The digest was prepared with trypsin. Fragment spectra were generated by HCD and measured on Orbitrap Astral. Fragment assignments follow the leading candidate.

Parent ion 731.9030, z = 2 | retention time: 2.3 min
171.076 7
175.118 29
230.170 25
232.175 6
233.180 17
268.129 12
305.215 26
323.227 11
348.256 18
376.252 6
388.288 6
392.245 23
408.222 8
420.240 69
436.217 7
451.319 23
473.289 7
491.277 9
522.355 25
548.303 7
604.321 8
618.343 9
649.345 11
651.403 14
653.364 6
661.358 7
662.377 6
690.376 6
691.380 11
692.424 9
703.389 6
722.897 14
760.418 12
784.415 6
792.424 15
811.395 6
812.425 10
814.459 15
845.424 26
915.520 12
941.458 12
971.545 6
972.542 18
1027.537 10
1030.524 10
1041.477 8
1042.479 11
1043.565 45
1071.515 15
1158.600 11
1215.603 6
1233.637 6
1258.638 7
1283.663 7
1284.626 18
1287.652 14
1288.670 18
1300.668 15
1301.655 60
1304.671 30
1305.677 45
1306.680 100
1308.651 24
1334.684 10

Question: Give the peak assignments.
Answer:
mz,ion
451.319,y1+
522.355,y2+
814.459,y4+
1043.565,y7+
420.240,b1+
491.277,b2+
649.345,b4+
941.458,b6+
392.245,a1+
722.897,precursor-H2O++
305.215,intact tag

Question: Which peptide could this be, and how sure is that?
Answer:
* (tmtpro)-DAASEYAK(tmtpro) [0.95]